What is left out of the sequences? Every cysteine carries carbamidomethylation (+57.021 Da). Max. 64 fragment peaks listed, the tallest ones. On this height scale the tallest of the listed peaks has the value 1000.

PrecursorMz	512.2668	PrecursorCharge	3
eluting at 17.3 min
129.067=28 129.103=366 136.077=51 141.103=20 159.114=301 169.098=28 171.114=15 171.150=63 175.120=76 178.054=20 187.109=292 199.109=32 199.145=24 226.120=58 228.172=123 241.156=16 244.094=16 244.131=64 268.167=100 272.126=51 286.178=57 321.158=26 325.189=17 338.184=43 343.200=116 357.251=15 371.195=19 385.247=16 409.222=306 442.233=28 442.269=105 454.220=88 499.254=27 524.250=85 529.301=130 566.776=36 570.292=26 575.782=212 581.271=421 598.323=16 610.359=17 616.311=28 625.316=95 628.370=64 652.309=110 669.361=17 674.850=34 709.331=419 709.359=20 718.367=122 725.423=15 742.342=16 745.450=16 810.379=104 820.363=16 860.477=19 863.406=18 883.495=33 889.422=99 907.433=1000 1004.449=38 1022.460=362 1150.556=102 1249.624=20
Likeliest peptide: VSVVKDPTGAGDAYR (prob. 99%)
Source protein: Putative ribokinase RbsK (rbsK, Q1PYW4); Taxon: Kuenenia stuttgartiensis; Precursor neutral mass: 1533.779 Da
Annotated peaks: int. GA = 129.067, Imm-Y = 136.077, a2 = 159.114, b2-H2O = 169.098, int. PT-CO = 171.114, int. VV-CO = 171.150, y1 = 175.120, b2 = 187.109, int. PT = 199.109, int. VV = 199.145, int. VK = 228.172, int. AGD = 244.094, int. KD = 244.131, b3-H2O = 268.167, b3 = 286.178, y2-NH3 = 321.158, y2 = 338.184, int. VKD = 343.200, a4 = 357.251, b4 = 385.247, y3 = 409.222, int. KDPT = 442.233, int. VVKD = 442.269, y9²⁺ = 454.220, y4 = 524.250, y11-H2O²⁺ = 566.776, y11²⁺ = 575.782, y5 = 581.271, b6-H2O = 610.359, y12-H2O²⁺ = 616.311, y12²⁺ = 625.316, b6 = 628.370, y6 = 652.309, y13²⁺ = 674.850, y7 = 709.331, y14-H2O²⁺ = 709.359, y14²⁺ = 718.367, b7 = 725.423, y8 = 810.379, b9 = 883.495, y9-H2O = 889.422, y9 = 907.433, y10-H2O = 1004.449, y10 = 1022.460, y11 = 1150.556, y12 = 1249.624

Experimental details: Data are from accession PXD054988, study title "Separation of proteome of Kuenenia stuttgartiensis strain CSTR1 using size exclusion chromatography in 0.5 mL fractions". Sample species: Candidatus Kuenenia stuttgartensis. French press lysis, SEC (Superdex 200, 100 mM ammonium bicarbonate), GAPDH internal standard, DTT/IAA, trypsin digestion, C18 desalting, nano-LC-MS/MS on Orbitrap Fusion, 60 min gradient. Sample details: run type: fraction series; strain: CSTR1; material: cell extract; extract: size exclusion fraction F17 (0.5 mL); fraction: F17. The protease used was trypsin. Instrument: Orbitrap Fusion (fragmentation by HCD).